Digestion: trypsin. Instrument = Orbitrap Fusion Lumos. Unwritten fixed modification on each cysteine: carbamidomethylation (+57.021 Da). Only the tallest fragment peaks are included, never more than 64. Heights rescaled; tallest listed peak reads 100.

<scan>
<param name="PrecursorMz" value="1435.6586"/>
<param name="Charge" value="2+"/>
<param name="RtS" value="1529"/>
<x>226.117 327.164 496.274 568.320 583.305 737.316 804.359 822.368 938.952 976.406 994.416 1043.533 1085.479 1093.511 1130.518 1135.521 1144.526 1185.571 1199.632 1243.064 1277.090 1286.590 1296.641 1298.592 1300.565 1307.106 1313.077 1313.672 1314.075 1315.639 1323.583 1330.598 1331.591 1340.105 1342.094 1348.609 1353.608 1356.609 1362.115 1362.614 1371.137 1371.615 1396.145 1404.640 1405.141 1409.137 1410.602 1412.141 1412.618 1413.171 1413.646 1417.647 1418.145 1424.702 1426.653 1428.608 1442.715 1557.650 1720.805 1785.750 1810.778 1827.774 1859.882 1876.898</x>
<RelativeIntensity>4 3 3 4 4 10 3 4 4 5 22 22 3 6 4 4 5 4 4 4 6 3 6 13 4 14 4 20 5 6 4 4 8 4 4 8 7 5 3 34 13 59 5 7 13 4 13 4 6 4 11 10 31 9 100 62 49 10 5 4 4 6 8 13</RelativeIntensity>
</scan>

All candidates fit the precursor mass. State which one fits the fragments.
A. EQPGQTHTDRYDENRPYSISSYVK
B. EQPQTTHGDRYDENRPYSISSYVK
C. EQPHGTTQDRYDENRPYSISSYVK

B fits best. Count of matched b and y ions: 18 for A, 20 for B and 18 for C.

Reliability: confident
Matched peaks:
| m/z | ion |
|---|---|
| 496.274 | y4 |
| 583.305 | y5 |
| 1043.533 | y9 |
| 1199.632 | y10 |
| 1313.672 | y11 |
| 1442.715 | y12 |
| 1720.805 | y14 |
| 1876.898 | y15 |
| 938.952 | y15++ |
| 1093.511 | y18++ |
| 1307.106 | y22++ |
| 1371.137 | y23++ |
| 822.368 | b7 |
| 994.416 | b9 |
| 1428.608 | b12 |
| 1557.650 | b13 |
| 1827.774 | b15 |
| 1144.526 | b19++ |
| 1313.077 | b22++ |
| 1362.614 | b23++ |
| 1296.641 | y11-NH3 |
| 1424.702 | y12-H2O |
| 1859.882 | y15-NH3 |
| 1298.592 | y22-NH3++ |
| 804.359 | b7-H2O |
| 976.406 | b9-H2O |
| 1410.602 | b12-H2O |
| 1810.778 | b15-NH3 |
| 1135.521 | b19-H2O++ |
| 1353.608 | b23-H2O++ |
| 327.164 | a3 |
| 1426.653 | p-H2O++ |
| 226.117 | int. QP |